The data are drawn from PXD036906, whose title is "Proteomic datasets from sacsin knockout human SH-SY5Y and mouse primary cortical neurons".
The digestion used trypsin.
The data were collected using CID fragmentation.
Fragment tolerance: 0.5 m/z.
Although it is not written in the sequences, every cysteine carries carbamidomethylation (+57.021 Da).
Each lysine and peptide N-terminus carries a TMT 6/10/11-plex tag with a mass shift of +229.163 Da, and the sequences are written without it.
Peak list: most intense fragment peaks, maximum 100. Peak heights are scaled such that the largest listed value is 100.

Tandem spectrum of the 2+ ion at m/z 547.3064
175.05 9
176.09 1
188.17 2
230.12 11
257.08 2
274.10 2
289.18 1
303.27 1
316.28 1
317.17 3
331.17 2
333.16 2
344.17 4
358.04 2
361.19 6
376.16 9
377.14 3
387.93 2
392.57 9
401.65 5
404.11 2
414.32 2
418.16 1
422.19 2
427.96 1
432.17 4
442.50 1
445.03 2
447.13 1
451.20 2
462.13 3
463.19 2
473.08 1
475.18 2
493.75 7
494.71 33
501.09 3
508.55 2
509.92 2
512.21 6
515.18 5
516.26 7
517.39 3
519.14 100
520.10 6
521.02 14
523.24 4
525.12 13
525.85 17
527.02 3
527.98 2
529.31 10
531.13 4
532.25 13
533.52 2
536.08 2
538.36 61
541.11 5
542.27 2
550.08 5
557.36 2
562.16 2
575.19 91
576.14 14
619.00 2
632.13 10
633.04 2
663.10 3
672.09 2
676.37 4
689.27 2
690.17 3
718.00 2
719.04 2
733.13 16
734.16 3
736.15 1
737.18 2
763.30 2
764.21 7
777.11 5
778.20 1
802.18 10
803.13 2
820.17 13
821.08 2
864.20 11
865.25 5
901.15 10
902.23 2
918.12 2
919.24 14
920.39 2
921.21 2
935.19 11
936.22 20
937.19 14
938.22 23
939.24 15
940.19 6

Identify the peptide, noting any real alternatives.
SSDLTSVR (99%)

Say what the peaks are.
175.05: y1; 361.19: y3; 462.13: y4; 575.19: y5; 690.17: y6; 777.11: y7; 317.17: b1; 519.14: b3; 632.13: b4; 733.13: b5; 820.17: b6; 919.24: b7; 501.09: b3-H2O; 802.18: b6-H2O; 901.15: b7-H2O; 376.16: a2; 538.36: parent-H2O 2+; 520.10: b3 13C; 576.14: y5 13C; 633.04: b4 13C; 734.16: b5 13C; 778.20: y7 13C; 803.13: b6-H2O 13C; 821.08: b6 13C; 902.23: b7-H2O 13C; 920.39: b7 13C

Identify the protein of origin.
Acyl-CoA-binding domain-containing protein 5 (Acbd5, A0A2I3BQ50), residues 159 to 166.

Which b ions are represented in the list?
b1, b3, b4, b5, b6 and b7.

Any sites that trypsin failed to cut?
None present.

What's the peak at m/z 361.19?
Assignment for m/z 361.19: y3, i.e. the last 3 residues (SVR), charge 1+.